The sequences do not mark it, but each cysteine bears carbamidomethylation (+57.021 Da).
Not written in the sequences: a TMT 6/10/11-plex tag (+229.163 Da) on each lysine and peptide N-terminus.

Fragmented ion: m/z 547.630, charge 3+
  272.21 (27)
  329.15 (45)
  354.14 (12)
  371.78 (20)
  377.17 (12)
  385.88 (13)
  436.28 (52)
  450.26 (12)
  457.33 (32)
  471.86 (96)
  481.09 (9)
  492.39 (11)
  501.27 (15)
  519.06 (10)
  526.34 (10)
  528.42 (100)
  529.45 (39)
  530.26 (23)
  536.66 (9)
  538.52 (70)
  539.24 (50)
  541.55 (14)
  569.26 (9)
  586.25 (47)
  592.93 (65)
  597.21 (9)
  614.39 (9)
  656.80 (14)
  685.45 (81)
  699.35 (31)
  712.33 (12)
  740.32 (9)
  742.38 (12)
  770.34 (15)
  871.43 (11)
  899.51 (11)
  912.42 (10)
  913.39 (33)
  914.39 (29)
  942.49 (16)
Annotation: y2 (272.21) | y3 (329.15) | b2-18 (354.14) | y7(2+) (385.88) | b6(2+) (436.28) | y8(2+) (450.26) | y4 (457.33) | b7(2+) (471.86) | b3 (501.27) | b8(2+) (528.42) | y5-17 (569.26) | y5 (586.25) | b9(2+) (592.93) | b4 (614.39) | b10(2+) (656.80) | b11(2+) (685.45) | y6 (699.35) | b5 (742.38) | y7 (770.34) | b6 (871.43) | y8 (899.51) | b7 (942.49)
Suggested sequence: AAELQEALEQGPR (0.99)
Calculated monoisotopic mass: 1639.8732 Da; Neutral mass: 1639.868 Da

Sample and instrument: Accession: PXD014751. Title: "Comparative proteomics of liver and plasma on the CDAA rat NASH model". This one is from Rattus norvegicus. Digestion protease: trypsin. Fragmentation by CID; spectra measured on Orbitrap Fusion Lumos. Fragment m/z values are accurate only to about 0.5.